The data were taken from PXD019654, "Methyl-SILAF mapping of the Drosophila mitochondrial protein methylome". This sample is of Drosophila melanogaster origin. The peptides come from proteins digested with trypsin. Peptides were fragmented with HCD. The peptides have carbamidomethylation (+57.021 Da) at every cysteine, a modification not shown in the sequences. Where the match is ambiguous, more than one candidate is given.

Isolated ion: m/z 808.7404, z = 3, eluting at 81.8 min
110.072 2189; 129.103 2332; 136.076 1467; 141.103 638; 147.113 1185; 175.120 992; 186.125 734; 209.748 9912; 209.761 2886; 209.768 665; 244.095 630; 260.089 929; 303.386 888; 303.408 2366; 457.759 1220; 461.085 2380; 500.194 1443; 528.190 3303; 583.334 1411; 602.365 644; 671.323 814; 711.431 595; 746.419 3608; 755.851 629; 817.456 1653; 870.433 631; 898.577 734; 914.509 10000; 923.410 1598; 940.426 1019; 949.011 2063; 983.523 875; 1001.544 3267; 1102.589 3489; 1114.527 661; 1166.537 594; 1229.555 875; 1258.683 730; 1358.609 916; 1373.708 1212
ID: DSGMHPGQLKDGVTSPAGSTAAALR
Chance of being right: 0.99
Share of listed intensity explained: 55%; Bonds covered: 12 of 24; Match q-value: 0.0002; Source protein: Pyrroline-5-carboxylate reductase (P5cr-2, Q9VEJ3); Taxon: Drosophila melanogaster; Observed mass: 2423.199 Da; Stretches of unproven order: D1-G3, M4-H5, P6-L9, G12-V13, G18-S19, T20-L24
Fragment matches:
175.120 → y1
602.365 → y6
746.419 → y8
817.456 → y9
914.509 → y10
457.759 → y10^2
1001.544 → y11
1102.589 → y12
1258.683 → y14
1373.708 → y15
949.011 → y20^2
260.089 → b3
528.190 → b5
923.410 → b9
1166.537 → b11
755.851 → b15^2
983.523 → y11-H2O
500.194 → a5
110.072 → imm. H